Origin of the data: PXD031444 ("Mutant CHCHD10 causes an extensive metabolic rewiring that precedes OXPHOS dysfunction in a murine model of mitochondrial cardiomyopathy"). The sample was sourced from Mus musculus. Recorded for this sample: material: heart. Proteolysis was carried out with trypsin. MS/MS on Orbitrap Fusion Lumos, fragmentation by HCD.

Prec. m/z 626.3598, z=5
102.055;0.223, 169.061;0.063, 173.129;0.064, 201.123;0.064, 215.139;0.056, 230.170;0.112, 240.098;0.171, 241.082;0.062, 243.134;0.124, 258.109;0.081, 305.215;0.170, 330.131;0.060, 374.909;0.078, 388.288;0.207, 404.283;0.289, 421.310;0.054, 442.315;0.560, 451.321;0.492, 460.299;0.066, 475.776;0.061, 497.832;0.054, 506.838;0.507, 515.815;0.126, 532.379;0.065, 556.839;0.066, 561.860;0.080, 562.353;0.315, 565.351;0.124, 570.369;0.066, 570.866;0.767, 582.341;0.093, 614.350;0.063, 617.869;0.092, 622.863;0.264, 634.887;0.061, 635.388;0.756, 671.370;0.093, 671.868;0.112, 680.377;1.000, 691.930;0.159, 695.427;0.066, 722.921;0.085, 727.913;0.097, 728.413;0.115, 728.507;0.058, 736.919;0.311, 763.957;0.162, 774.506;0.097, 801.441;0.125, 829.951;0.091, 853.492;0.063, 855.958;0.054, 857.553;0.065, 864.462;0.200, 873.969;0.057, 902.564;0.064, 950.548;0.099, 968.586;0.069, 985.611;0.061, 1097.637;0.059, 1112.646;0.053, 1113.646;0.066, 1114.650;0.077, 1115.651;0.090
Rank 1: VK(+304.21)LEQQVDDLEGSLEQEK(+304.21)K(+304.21) - high, 99%
Monoisotopic mass: 3126.7594 Da
Error: +1.0 ppm
Share of listed intensity explained: 77%
Backbone bonds with an ion: 16 of 18
Precursor neutral mass: 3126.763 Da
Fragment annotation: 102.055 immonium E, 173.129 internal SL-CO, 201.123 internal SL, 215.139 internal LE-CO, 240.098 internal EQ-H2O, 243.134 internal LE, 258.109 internal EQ, 305.215 cleaved tag, 330.131 internal VDD, 442.315 y2++, 451.321 y1, 497.832 y3-H2O++, 506.838 y3++, 515.815 b6++, 532.379 b2, 556.839 b7-NH3++, 561.860 y4-H2O++, 562.353 y4-NH3++, 565.351 b7++, 570.866 y4++, 614.350 b8-NH3++, 622.863 b8++, 635.388 y5++, 671.370 b9-H2O++, 671.868 b9-NH3++, 680.377 b9++, 691.930 y6++, 727.913 b10-H2O++, 728.413 b10-H2O++ iso1, 736.919 b10++, 763.957 y8++, 774.506 b4, 801.441 b11++, 829.951 b12++, 864.462 b13-H2O++, 902.564 b5